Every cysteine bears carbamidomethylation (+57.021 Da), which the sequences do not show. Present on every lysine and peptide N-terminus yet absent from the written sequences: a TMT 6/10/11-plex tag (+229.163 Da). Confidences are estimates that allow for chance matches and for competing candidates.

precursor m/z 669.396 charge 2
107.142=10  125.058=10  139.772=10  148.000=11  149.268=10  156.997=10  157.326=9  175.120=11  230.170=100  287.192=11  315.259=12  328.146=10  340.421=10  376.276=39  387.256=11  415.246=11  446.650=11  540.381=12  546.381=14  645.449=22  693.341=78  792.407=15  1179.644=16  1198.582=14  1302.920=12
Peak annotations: 376.276 y1+, 546.381 y3+, 645.449 y4+, 287.192 b1+, 415.246 b2+, 693.341 b4+, 792.407 b5+, 387.256 a2+, 230.170 cleaved tag
Peptide: GQYDVAVK
Probability: 99%
Elemental formula: C55[13C]8H102N12[15N]2O17; Theoretical neutral mass: 1336.7756 Da; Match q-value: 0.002; From protein: Cytoplasmic tyrosine-protein kinase BMX (BMX, P51813); Location: 438-445; Observed mass: 1336.777 Da

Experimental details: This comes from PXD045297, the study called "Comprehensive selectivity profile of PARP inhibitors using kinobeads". organism=Homo sapiens. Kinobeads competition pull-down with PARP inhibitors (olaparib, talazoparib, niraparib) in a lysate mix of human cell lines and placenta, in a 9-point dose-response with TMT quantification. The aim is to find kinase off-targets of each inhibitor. Conditions of this sample: material: lysate mix of HEK293, K-562, HepG2 cells and placenta; method: kinobeads pull-down, TMT labelled. Proteins were subjected to digestion with trypsin.